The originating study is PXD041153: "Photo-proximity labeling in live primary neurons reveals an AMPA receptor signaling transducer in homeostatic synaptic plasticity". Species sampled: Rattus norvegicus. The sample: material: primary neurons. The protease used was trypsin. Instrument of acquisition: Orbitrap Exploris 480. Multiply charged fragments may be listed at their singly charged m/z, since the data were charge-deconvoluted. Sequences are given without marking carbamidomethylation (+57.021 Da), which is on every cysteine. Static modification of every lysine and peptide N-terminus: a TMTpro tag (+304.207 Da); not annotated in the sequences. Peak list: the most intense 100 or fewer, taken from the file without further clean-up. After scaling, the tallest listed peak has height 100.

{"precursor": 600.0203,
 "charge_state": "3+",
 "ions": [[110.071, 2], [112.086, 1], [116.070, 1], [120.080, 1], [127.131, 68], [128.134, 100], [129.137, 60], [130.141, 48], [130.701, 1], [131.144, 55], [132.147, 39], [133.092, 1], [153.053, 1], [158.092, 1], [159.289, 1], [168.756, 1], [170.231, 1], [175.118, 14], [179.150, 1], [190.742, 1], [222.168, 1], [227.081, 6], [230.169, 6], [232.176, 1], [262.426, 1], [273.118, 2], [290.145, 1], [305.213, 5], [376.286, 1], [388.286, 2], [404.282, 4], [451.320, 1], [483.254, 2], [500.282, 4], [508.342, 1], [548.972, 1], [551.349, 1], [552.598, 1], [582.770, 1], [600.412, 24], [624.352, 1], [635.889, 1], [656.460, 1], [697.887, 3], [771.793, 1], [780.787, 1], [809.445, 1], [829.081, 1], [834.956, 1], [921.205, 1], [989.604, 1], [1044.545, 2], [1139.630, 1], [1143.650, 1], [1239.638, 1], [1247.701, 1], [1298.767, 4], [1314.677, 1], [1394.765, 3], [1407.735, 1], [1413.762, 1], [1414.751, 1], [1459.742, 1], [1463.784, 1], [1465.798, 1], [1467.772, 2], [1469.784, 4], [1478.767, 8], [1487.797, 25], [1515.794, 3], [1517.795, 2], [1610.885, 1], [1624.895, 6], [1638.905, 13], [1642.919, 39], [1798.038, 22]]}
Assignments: 175.118 y1 +R | 290.145 y2 +D | 500.282 y4 +PI | 989.604 y6 +GK | 1247.701 y9 +NGS | 624.352 y9^2+ | 1394.765 y10 +F | 697.887 y10^2+ | 404.282 b1 +V | 551.349 b2 +F | 809.445 b5 +NGS | 1298.767 b7 +GK | 158.092 y1-17 | 273.118 y2-17 | 483.254 y4-17 | 376.286 a1 | 1798.038 prec | 112.086 imm(R-17) | 120.080 imm(F) | 305.213 whole tag | 127.131 reporter | 128.134 reporter | 129.137 reporter | 130.141 reporter | 131.144 reporter | 132.147 reporter
Peptide candidates:
  VFNGSGKPIDR	very strong
Molecular formula: C68[13C]14H134N18[15N]4O22
Calculated monoisotopic mass: 1797.0394 Da
Precursor mass error: -0.2 ppm
Matched intensity: 73%
Backbone bonds with an ion: 6 of 10
Taxon: Rattus norvegicus
Observed mass: 1797.039 Da